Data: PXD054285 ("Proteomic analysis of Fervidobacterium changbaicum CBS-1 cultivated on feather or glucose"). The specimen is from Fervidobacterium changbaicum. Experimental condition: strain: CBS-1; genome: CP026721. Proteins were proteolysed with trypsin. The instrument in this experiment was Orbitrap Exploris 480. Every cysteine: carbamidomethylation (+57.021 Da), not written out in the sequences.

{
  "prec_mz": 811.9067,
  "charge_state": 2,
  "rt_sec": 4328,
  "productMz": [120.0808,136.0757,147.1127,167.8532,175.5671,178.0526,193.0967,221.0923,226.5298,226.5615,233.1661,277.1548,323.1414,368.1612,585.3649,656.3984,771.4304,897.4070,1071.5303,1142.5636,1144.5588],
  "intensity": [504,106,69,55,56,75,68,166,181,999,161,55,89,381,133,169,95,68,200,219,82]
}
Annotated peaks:
147.1127 → y1 +K
585.3649 → y5
656.3984 → y6 +A
771.4304 → y7 +D
1071.5303 → y11
1142.5636 → y12 +A
221.0923 → b2 +GY
368.1612 → b3 +F
193.0967 → a2
120.0808 → imm F
136.0757 → imm Y
Proposed peptide: GYFIAGDGADAPELVK
Confidence: high
Could also be: none
PTMs: none; Formula: C74H111N17O24; Calculated mass: 1621.7988 Da; Mass error: +0.0 ppm; Bond coverage: 8 of 15; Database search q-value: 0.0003; Order not shown by the fragments: G1-Y2, G6-A9, P12-V15